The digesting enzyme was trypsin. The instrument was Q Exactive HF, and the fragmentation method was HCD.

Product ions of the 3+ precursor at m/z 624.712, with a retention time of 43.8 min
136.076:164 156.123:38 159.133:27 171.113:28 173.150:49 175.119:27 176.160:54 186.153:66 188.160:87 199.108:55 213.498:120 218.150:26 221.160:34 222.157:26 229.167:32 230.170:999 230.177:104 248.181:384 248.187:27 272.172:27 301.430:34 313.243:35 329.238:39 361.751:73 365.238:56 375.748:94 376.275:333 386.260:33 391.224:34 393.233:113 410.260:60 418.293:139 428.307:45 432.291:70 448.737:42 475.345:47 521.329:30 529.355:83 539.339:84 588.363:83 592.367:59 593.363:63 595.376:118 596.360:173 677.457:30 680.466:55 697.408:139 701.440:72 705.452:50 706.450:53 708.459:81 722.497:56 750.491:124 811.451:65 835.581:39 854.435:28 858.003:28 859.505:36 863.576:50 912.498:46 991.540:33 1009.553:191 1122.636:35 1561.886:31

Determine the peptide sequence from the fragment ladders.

The neutral mass of the precursor (m/z 624.712, 3+) is 1871.114 Da.

y fragments, read from the C-terminus, starting with one water and one proton (19.018):
y1 376.275: +357.257 = K(+229.16)
y2 539.339: +163.064 = Y
y3 596.360: +57.021 = G
y4 697.408: +101.048 = T
y5 811.451: +114.043 = N
y6 912.498: +101.047 = T
y7 1009.553: +97.055 = P
y8 1122.636: +113.083 = L/I
Last y ion to MH+: 749.49 = possibly K(+229.16) + Y, after taking off the terminal +229.16 (order not shown)

b series, read from the N-terminus, starting from a proton (1.007):
b1 393.233: +392.226 = Y with the terminal +229.16
b2 750.491: +357.258 = K(+229.16)
b3 863.576: +113.085 = L/I

Matched peptide: (tmt)-YK(tmt)LPTNTGYK(tmt). Calculated mass: 1871.113 Da. The steps do not tell L from I, so the letters chosen there are not shown by the ladders.

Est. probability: 0.99
Peak annotations: 376.275 [y(1)]; 539.339 [y(2)]; 596.360 [y(3)]; 697.408 [y(4)]; 811.451 [y(5)]; 912.498 [y(6)]; 1009.553 [y(7)]; 1122.636 [y(8)]; 393.233 [b(1)]; 750.491 [b(2)]; 375.748 [b(2)^2]; 863.576 [b(3)]; 432.291 [b(3)^2]; 588.363 [b(6)^2]; 521.329 [y(2)-H2O]; 991.540 [y(7)-H2O]; 365.238 [a(1)]; 722.497 [a(2)]; 835.581 [a(3)]; 136.076 [Y immonium]; 230.170 [intact tag]